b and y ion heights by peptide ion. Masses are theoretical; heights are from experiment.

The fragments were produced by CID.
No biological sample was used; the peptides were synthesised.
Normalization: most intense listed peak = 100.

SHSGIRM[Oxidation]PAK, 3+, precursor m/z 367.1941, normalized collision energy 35
109.579 1 y(2)++
113.053 1 b(2)++
147.113 9 y(1)
158.105 1 y(3)++
185.079 1 b(4)++
218.150 1 y(2)
225.098 41 b(2)
241.622 1 b(5)++
312.130 5 b(3)
315.203 2 y(3)
319.672 2 b(6)++
369.152 1 b(4)
393.190 12 b(7)++
394.726 17 y(7)++
438.242 100 y(8)++
441.716 3 b(8)++
462.238 4 y(4)
477.235 23 b(9)++
482.236 2 b(5)
506.771 4 y(9)++
618.339 1 y(5)
638.337 1 b(6)
731.423 1 y(6)
785.372 1 b(7)
788.445 1 y(7)
875.477 1 y(8)

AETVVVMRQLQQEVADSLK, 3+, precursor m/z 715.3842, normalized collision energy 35
201.087 1 b(2)
231.632 1 y(4)++
260.197 2 y(2)
267.150 1 y(5)++
302.135 3 b(3)
347.229 3 y(3)
381.206 3 y(7)++
401.203 8 b(4)
443.744 2 b(8)++
445.235 12 y(8)++
462.256 14 y(4)
500.271 13 b(5)
507.774 9 b(9)++
509.264 4 y(9)++
533.293 26 y(5)
564.316 13 b(10)++
565.806 7 y(10)++
599.340 6 b(6)
628.345 23 b(11)++
632.361 23 y(6)
692.374 33 b(12)++
707.886 16 y(12)++
730.380 7 b(7)
756.896 25 b(13)++
761.404 14 y(7)
773.406 31 y(13)++
806.430 32 b(14)++
822.941 54 y(14)++
841.948 24 b(15)++
872.475 100 y(15)++
886.482 16 b(8)
889.463 24 y(8)
899.462 7 b(16)++
922.009 24 y(16)++
942.978 12 b(17)++
972.533 61 y(17)++
999.520 10 b(18)++
1014.540 8 b(9)
1017.521 16 y(9)
1037.054 2 y(18)++
1127.624 8 b(10)
1130.605 3 y(10)
1255.683 7 b(11)
1258.664 4 y(11)
1611.852 1 b(14)

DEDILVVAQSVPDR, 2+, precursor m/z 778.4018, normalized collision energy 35
245.077 1 b(2)
290.146 4 y(2)
360.104 6 b(3)
386.701 1 y(7)++
387.199 100 y(3)
473.188 8 b(4)
486.267 49 y(4)
542.311 2 y(10)++
573.299 30 y(5)
586.272 20 b(5)
685.340 80 b(6)
701.358 19 y(6)
720.888 10 y(13)++
772.395 21 y(7)
855.446 22 b(8)
871.463 24 y(8)
970.532 17 y(9)
983.504 23 b(9)
1070.536 43 b(10)
1083.616 12 y(10)
1169.605 30 b(11)
1196.700 4 y(11)
1266.658 1 b(12)
1311.727 4 y(12)
1381.685 6 b(13)

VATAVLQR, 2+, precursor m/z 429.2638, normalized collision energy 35
171.113 27 b(2)
175.119 9 y(1)
258.169 1 y(4)++
272.160 15 b(3)
293.687 1 y(5)++
303.178 23 y(2)
343.198 15 b(4)
344.211 56 y(6)++
379.730 3 y(7)++
442.266 26 b(5)
515.330 59 y(4)
555.350 15 b(6)
586.367 29 y(5)
683.409 10 b(7)
687.415 100 y(6)
758.452 7 y(7)

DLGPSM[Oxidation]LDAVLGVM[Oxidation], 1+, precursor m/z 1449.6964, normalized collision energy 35
435.227 1 y(4)
470.225 1 b(5)
534.296 1 y(5)
605.333 1 y(6)
617.260 7 b(6)
720.360 1 y(7)
730.344 10 b(7)
833.444 2 y(8)
845.371 8 b(8)
916.408 10 b(9)
980.479 3 y(9)
1015.477 47 b(10)
1067.511 1 y(10)
1128.561 55 b(11)
1164.564 7 y(11)
1185.582 19 b(12)
1221.585 23 y(12)
1284.650 100 b(13)
1334.669 3 y(13)

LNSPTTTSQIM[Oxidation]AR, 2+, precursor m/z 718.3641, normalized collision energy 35
228.134 5 b(2)
246.156 4 y(2)
315.166 10 b(3)
393.191 16 y(3)
412.219 1 b(4)
462.234 1 y(8)++
506.276 15 y(4)
512.758 5 y(9)++
513.267 5 b(5)
561.285 63 y(10)++
604.801 100 y(11)++
614.314 3 b(6)
634.334 12 y(5)
661.822 5 y(12)++
721.366 2 y(6)
802.394 2 b(8)
822.414 26 y(7)
923.461 19 y(8)
930.453 6 b(9)
1024.509 6 y(9)
1043.537 8 b(10)
1121.562 45 y(10)
1190.572 4 b(11)
1208.594 18 y(11)
1261.609 3 b(12)

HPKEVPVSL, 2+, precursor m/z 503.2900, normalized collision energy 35
219.134 46 y(2)
235.119 13 b(2)
296.166 1 b(5)++
318.202 1 y(3)
344.692 11 b(6)++
363.214 1 b(3)
386.234 1 y(7)++
394.227 69 b(7)++
415.255 39 y(4)
434.761 13 y(8)++
437.743 100 b(8)++
492.257 1 b(4)
514.324 2 y(5)
591.325 33 b(5)
643.366 3 y(6)
688.378 3 b(6)
771.461 9 y(7)
787.446 62 b(7)
868.514 37 y(8)
874.478 4 b(8)

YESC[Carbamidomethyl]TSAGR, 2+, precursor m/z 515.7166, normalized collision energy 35
175.119 2 y(1)
232.140 4 y(2)
246.132 1 y(5)++
293.113 43 b(2)
303.178 6 y(3)
369.664 4 y(7)++
380.145 6 b(3)
390.210 12 y(4)
434.185 2 y(8)++
491.257 14 y(5)
540.176 3 b(4)
641.224 2 b(5)
651.288 14 y(6)
728.256 5 b(6)
738.320 100 y(7)
799.293 1 b(7)
856.314 3 b(8)
867.362 5 y(8)

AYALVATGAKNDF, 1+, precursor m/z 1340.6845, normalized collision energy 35
419.229 2 b(4)
518.297 5 b(5)
523.251 9 y(4)
589.334 4 b(6)
594.288 8 y(5)
651.310 21 y(6)
690.382 4 b(7)
747.404 9 b(8)
752.357 42 y(7)
818.441 16 b(9)
823.394 48 y(8)
922.463 14 y(9)
946.536 6 b(10)
1035.547 14 y(10)
1060.579 32 b(11)
1106.584 14 y(11)
1175.605 100 b(12)
1269.647 1 y(12)

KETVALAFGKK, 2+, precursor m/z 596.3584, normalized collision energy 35
258.145 18 b(2)
265.153 1 b(5)++
275.208 3 y(2)
321.695 1 b(6)++
332.213 10 y(6)++
332.229 10 y(3)
357.213 4 b(7)++
359.193 5 b(3)
417.266 1 y(8)++
458.261 12 b(4)
459.258 2 b(9)++
467.790 4 y(9)++
479.298 23 y(4)
523.306 21 b(10)++
529.298 10 b(5)
532.311 51 y(10)++
550.335 36 y(5)
642.382 16 b(6)
663.419 28 y(6)
713.419 17 b(7)
734.456 58 y(7)
833.524 25 y(8)
860.488 21 b(8)
917.509 19 b(9)
934.572 100 y(9)
1045.604 48 b(10)
1063.615 83 y(10)